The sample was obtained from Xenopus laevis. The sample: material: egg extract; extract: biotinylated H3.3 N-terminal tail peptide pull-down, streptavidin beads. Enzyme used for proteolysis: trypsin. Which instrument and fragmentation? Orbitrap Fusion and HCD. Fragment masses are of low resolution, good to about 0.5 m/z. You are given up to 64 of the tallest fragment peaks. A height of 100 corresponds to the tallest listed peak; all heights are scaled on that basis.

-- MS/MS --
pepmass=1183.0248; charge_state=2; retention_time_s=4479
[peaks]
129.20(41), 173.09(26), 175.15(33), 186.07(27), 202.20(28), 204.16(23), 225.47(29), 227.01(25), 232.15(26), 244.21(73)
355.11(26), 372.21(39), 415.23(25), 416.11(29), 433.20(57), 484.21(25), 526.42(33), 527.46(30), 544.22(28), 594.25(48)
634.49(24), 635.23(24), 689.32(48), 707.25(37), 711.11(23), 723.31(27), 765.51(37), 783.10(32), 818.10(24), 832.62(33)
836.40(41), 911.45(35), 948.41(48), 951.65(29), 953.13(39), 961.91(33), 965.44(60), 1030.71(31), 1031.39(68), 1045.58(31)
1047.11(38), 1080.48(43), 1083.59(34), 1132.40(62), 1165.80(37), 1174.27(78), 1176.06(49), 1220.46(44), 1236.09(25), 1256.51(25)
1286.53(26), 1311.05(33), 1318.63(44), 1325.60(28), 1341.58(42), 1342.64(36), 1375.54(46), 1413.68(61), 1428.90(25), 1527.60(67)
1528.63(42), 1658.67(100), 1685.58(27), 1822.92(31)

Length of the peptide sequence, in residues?
Its length is 20 residues.

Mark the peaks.
y(14) 1658.67, prec-H2O++ 1174.27, y(13) 1527.60, y(19)++ 1132.40, y(8) 965.44, y(5) 594.25, b(6)-H2O 689.32, y(9) 1080.48, y(11) 1341.58, y(13) 13C 1528.63, y(7) 836.40, b(6) 707.25, y(11) 13C 1342.64, y(15)++ 911.45, y(1) 175.15, b(4) 416.11, b(5) 544.22, y(6) 723.31, b(2) 173.09, y(2) 232.15

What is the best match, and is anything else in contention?
#1 TADQQYMDAFNDELESFKGR, 99%

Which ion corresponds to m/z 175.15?
m/z 175.15 corresponds to y(1), i.e. the last residue (R), charge 1+.

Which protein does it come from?
Hsp90 co-chaperone Cdc37 (cdc37.S, Q8AVN8), residues 242 to 261 (not unique: other genes encoding it, 1).

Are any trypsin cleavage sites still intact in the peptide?
1: after K18.

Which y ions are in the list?
y1, y2, y5, y6, y7, y8, y9, y11, y13, y14, y15 and y19.